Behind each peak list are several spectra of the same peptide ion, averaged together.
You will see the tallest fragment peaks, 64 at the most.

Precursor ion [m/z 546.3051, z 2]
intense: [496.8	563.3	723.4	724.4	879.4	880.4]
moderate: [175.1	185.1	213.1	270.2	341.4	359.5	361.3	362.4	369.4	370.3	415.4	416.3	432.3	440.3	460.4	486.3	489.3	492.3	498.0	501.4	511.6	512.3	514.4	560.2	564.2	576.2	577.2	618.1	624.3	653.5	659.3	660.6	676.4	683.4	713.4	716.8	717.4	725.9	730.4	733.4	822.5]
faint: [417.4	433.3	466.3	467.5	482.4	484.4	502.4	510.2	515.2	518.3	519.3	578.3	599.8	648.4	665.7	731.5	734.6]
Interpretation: VLGVC[Carbamidomethyl]FGALR
Probability correct: 99%
Modified residues: carbamidomethylation on C5
Formula: C49H82N14O12S
Share of listed intensity explained: 56%
Bond coverage: 8 of 9
Protein: Colicin V production protein (cvpA, P08550)
Location: 99-108
Protein's organism: Escherichia coli
Residues whose order the peaks leave open: A8-L9
Explained peaks:
ion	m/z
y1	175.1
y4	416.3
y5	563.3
y6	723.4
y7	822.5
y8	879.4
y8^2	440.3
y9^2	496.8
b2	213.1
b3	270.2
b6	676.4
b7	733.4
a2	185.1
a6	648.4
y4+i	417.4
y5+i	564.2
y6+i	724.4
b7+i	734.6
y8+i	880.4

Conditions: The sample analysed here came from Escherichia coli. The spectra were recorded with CID fragmentation. Fragments were measured at unit resolution, so match them within 0.5 m/z.